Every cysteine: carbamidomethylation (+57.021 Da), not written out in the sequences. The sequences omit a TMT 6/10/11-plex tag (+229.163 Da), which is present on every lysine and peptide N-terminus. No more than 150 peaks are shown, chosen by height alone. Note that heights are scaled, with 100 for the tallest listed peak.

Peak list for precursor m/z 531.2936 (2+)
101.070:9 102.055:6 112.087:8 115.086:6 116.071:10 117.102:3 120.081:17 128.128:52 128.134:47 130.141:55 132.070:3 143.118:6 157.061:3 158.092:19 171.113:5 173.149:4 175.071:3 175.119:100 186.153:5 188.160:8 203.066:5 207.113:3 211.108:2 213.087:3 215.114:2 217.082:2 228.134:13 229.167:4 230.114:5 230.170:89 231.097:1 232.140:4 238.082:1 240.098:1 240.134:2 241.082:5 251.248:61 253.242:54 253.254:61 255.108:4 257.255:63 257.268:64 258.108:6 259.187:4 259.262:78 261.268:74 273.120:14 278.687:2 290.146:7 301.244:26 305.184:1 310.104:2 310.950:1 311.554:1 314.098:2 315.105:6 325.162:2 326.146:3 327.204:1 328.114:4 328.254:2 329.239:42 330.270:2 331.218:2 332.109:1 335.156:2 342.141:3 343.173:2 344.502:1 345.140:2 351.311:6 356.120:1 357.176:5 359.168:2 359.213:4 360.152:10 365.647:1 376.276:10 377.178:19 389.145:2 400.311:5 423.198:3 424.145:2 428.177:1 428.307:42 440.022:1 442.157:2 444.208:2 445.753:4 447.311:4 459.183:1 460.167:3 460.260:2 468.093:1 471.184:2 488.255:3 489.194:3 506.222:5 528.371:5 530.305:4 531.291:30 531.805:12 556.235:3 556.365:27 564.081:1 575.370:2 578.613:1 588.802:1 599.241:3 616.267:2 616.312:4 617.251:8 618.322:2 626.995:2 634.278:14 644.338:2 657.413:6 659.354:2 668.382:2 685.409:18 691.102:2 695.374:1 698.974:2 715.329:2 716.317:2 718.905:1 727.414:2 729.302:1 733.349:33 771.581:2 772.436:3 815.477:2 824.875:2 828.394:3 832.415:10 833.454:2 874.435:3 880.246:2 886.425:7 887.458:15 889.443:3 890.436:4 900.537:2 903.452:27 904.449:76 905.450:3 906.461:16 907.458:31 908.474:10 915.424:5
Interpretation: VVQESDR (99%)
Modifications: only the fixed ones; Elemental formula: C41[13C]4H77N12[15N]O16; Theoretical neutral mass: 1060.5716 Da; Mass error: +1.0 ppm; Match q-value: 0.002; Neutral mass: 1060.573 Da
Annotation: y1 = 175.119, cleaved tag = 230.170, tag reporter = 130.141, tag reporter = 128.128, tag reporter = 128.134, b2 = 428.307, b1 = 329.239, y6 = 733.349, precursor++ = 531.291, b3 = 556.365, a1 = 301.244, y1-NH3 = 158.092, y3 = 377.178, b4 = 685.409, b6 = 887.458, y5 = 634.278, y2-NH3 = 273.120, y3-NH3 = 360.152, imm Q = 101.070, y5-NH3 = 617.251, imm R-NH3 = 112.087, y2 = 290.146, a4 = 657.413, imm E = 102.055, a2 = 400.311, y4 = 506.222, internal VQE = 357.176, a3 = 528.371, b5 = 772.436, internal QESD = 460.167, y4-NH3 = 489.194, y5-H2O = 616.267, y6-NH3 = 716.317, internal QES = 345.140, b4-NH3 = 668.382, y3-H2O = 359.168, internal ESD-H2O = 314.098, internal VQES = 444.208, internal ESD = 332.109

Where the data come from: The sample derives from Mytilus galloprovincialis. Peptides were produced with trypsin as the protease. The measurements were made on LTQ Orbitrap Elite.